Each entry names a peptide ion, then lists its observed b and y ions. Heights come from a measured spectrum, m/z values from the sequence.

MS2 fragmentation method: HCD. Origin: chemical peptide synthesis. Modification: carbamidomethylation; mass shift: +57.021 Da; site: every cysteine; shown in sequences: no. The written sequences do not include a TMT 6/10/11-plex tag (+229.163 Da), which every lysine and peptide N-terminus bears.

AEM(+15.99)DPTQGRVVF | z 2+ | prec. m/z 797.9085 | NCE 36
166.086(0.010) (y_1+), 265.155(0.010) (y_2+), 301.207(0.100) (b_1+), 430.250(0.120) (b_2+), 520.324(0.010) (y_4+), 616.301(0.030) (b_9++)
665.835(0.010) (b_10++), 692.312(0.110) (b_4+), 705.404(0.050) (y_6+), 715.369(0.010) (b_11++), 806.452(0.010) (y_7+), 890.413(0.020) (b_6+)
903.505(1.000) (y_8+), 1018.532(0.030) (y_9+), 1231.594(0.020) (b_9+)

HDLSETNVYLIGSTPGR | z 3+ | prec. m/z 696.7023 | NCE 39
175.119(0.600) (y_1+), 241.632(0.030) (b_2++), 298.174(0.100) (b_3++), 329.193(0.280) (y_3+), 341.690(0.170) (b_4++), 367.229(0.120) (b_1+)
406.211(0.280) (b_5++), 430.241(0.100) (y_4+), 456.735(0.280) (b_6++), 482.256(0.480) (b_2+), 513.756(0.550) (b_7++), 517.273(0.190) (y_5+)
563.291(0.480) (b_8++), 574.294(1.000) (y_6+), 595.340(0.360) (b_3+), 682.372(0.210) (b_4+), 800.462(0.360) (y_8+), 811.415(0.290) (b_5+)
912.462(0.130) (b_6+), 963.526(0.310) (y_9+), 1026.505(0.450) (b_7+), 1125.574(0.150) (b_8+), 1288.637(0.060) (b_9+)

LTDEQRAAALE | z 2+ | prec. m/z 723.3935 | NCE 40
148.060(0.140) (y_1+), 261.145(0.160) (y_2+), 343.254(0.410) (b_1+), 444.302(0.160) (b_2+), 486.769(0.280) (b_6++), 522.288(0.060) (b_7++)
557.806(0.210) (b_8++), 559.329(1.000) (b_3+), 593.325(0.260) (b_9++), 630.357(0.130) (y_6+), 649.867(0.100) (b_10++), 688.371(0.570) (b_4+)
758.416(0.440) (y_7+), 816.430(0.230) (b_5+), 887.458(0.580) (y_8+), 1002.485(0.120) (y_9+), 1103.533(0.310) (y_10+), 1114.605(0.070) (b_8+)

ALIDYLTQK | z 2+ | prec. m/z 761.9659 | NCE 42
301.207(0.870) (b_1+), 376.276(0.370) (y_1+), 414.291(0.720) (b_2+), 504.334(0.240) (y_2+), 527.375(0.230) (b_3+), 605.382(0.330) (y_3+)
642.402(1.000) (b_4+), 718.466(0.140) (y_4+), 805.466(0.300) (b_5+), 881.529(0.170) (y_5+), 918.550(0.130) (b_6+), 996.556(0.110) (y_6+)
1019.597(0.040) (b_7+), 1109.640(0.050) (y_7+), 1147.656(0.020) (b_8+), 1222.724(0.040) (y_8+)

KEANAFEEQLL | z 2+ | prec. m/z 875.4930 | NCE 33
132.102(0.030) (y_1+), 245.186(0.050) (y_2+), 373.245(0.020) (y_3+), 486.798(0.120) (b_5++), 560.332(0.160) (b_6++), 587.428(0.030) (b_1+)
624.853(0.370) (b_7++), 689.374(0.570) (b_8++), 716.471(0.020) (b_2+), 753.404(1.000) (b_9++), 809.946(0.210) (b_10++), 901.551(0.030) (b_4+)
972.588(0.030) (b_5+), 1119.656(0.030) (b_6+), 1248.699(0.040) (b_7+), 1377.741(0.040) (b_8+)

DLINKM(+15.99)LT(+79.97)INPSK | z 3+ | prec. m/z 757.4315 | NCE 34
280.684(0.080) (y_3++), 337.705(0.020) (y_4++), 345.197(0.290) (b_1+), 376.276(0.250) (y_1+), 458.281(0.150) (b_2+), 463.308(0.080) (y_2+)
521.837(0.250) (b_5++), 560.361(1.000) (y_3+), 571.365(0.140) (b_3+), 595.354(0.240) (b_6++), 651.896(0.330) (b_7++), 674.403(0.650) (y_4+)
685.408(0.100) (b_4+), 787.488(0.390) (y_5+), 855.967(0.120) (b_10++), 963.549(0.020) (y_12++)

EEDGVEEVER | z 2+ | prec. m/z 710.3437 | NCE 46
175.119(1.000) (y_1+), 304.162(0.100) (y_2+), 359.213(0.230) (b_1+), 403.230(0.200) (y_3+), 488.255(0.160) (b_2+), 532.273(0.150) (y_4+)
603.282(0.460) (b_3+), 660.304(0.580) (b_4+), 661.315(0.130) (y_5+), 759.372(0.350) (b_5+), 760.384(0.090) (y_6+), 817.405(0.450) (y_7+)
888.415(0.310) (b_6+), 932.432(0.050) (y_8+), 1017.457(0.150) (b_7+), 1061.475(0.040) (y_9+)

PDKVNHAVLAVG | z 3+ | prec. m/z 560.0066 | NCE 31
175.108(0.308) (y_2+), 246.145(0.038) (y_3+), 442.250(0.077) (b_2+), 506.813(0.423) (b_5++), 575.343(0.615) (b_6++), 610.861(0.885) (b_7++)
660.395(1.000) (b_8++), 716.937(0.462) (b_9++), 752.456(0.577) (b_10++)

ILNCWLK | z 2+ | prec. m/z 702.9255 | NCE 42
343.254(1.000) (b_1+), 376.276(0.610) (y_1+), 456.338(0.270) (b_2+), 489.360(0.310) (y_2+), 570.381(0.220) (b_3+), 675.439(0.160) (y_3+)
730.412(0.140) (b_4+), 835.470(0.120) (y_4+), 916.491(0.080) (b_5+), 949.513(0.100) (y_5+), 1029.575(0.040) (b_6+), 1062.597(0.110) (y_6+)

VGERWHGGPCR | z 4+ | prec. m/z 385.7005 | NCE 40
175.119(1.000) (y_1+), 216.605(0.360) (y_3++), 245.116(0.090) (y_4++), 329.239(0.250) (b_1+), 332.186(0.070) (b_6+++), 335.150(0.580) (y_2+)
336.206(0.410) (b_4++), 342.156(0.040) (y_6++), 386.260(0.610) (b_2+), 432.202(0.360) (y_3+), 489.224(0.270) (y_4+), 515.303(0.250) (b_3+)
526.285(0.040) (b_7++), 546.245(0.420) (y_5+), 554.796(0.100) (b_8++), 606.278(0.100) (y_10++), 683.304(0.060) (y_6+)

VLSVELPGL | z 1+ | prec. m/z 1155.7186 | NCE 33
286.176(0.070) (y_3+), 329.239(0.160) (b_1+), 399.260(0.010) (y_4+), 442.323(0.160) (b_2+), 529.355(0.250) (b_3+), 628.423(0.170) (b_4+)
757.466(1.000) (b_5+), 870.550(0.530) (b_6+), 967.603(0.020) (b_7+), 1024.624(0.020) (b_8+)

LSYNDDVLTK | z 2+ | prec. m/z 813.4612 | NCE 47
343.254(1.000) (b_1+), 376.276(0.480) (y_1+), 430.286(0.720) (b_2+), 477.323(0.390) (y_2+), 590.407(0.180) (y_3+), 593.350(0.150) (b_3+)
689.476(0.100) (y_4+), 707.393(0.130) (b_4+), 804.503(0.040) (y_5+), 822.419(0.280) (b_5+), 937.446(0.730) (b_6+), 1036.515(0.050) (b_7+)
1149.599(0.010) (b_8+)

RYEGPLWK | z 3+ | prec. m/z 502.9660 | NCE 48
193.639(0.540) (b_1++), 275.171(0.040) (b_2++), 339.692(0.460) (b_3++), 368.203(0.250) (b_4++), 376.276(1.000) (y_1+), 386.271(0.340) (b_1+)
416.729(0.370) (b_5++), 473.271(0.030) (b_6++), 549.335(0.090) (b_2+), 562.355(0.590) (y_2+), 675.439(0.110) (y_3+), 678.377(0.270) (b_3+)
735.399(0.200) (b_4+), 772.492(0.030) (y_4+), 829.513(0.030) (y_5+), 832.451(0.080) (b_5+), 945.536(0.050) (b_6+)

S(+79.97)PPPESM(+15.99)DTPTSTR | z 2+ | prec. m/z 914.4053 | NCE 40
175.119(0.250) (y_1+), 276.167(0.050) (y_2+), 363.199(0.080) (y_3+), 397.169(0.930) (b_1+), 494.221(0.020) (b_2+), 561.299(0.400) (y_5+)
591.274(0.020) (b_3+), 662.347(1.000) (y_6+), 667.798(0.100) (y_12++), 716.325(0.040) (y_13++), 777.374(0.090) (y_7+), 817.369(0.020) (b_5+)
904.401(0.020) (b_6+), 1011.441(0.020) (y_9+), 1237.536(0.040) (y_11+), 1334.589(0.050) (y_12+), 1431.642(0.060) (y_13+)